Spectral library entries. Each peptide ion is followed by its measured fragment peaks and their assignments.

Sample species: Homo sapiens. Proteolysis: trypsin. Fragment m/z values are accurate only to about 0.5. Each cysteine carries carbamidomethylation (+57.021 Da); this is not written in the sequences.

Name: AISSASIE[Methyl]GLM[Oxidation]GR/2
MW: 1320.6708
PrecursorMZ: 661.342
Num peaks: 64
228.1 4
232.2 16 y(2)+
254.1 4 b(3)-H2O+
272.2 4 b(3)+
308.2 4
314.1 3
315.2 9
341.2 4 b(4)-H2O+
379.2 17 y(3)+
386.2 3
405.2 4
412.4 9 b(5)-H2O+
430.4 7 b(5)+
476.3 11
490.5 7
492.4 16 y(4)+
499.3 15 b(6)-H2O+
517.3 11 b(6)+
549.3 84 y(5)+
550.2 29 y(5)+ isotope
557.3 84
560.6 13 y(11)-H2O++
569.4 42 y(11)++
594.3 26
612.4 26 b(7)-H2O+
643.4 64
652.2 40 p-H2O++
653.0 36
692.3 100 y(6)+
693.4 26 y(6)+ isotope
737.4 10
738.5 6
745.3 7
755.5 13 b(8)-H2O+
756.4 8 b(8)-H2O+ isotope
773.5 20 b(8)+
790.5 5
799.9 10
803.1 5
805.6 25 y(7)+
806.6 8 y(7)+ isotope
857.0 5
861.5 4
863.7 5
874.7 3
892.5 56 y(8)+
893.6 25 y(8)+ isotope
907.5 5
925.4 7
926.4 5
943.7 5 b(10)+
944.7 3 b(10)+ isotope
948.6 4
963.5 12 y(9)+
996.6 5
1005.9 3
1027.2 3
1050.6 10 y(10)+
1051.9 5
1072.5 4 b(11)-H2O+
1090.6 15 b(11)+
1091.5 3 b(11)+ isotope
1137.6 15 y(11)+
1138.7 16
P(correct): 90%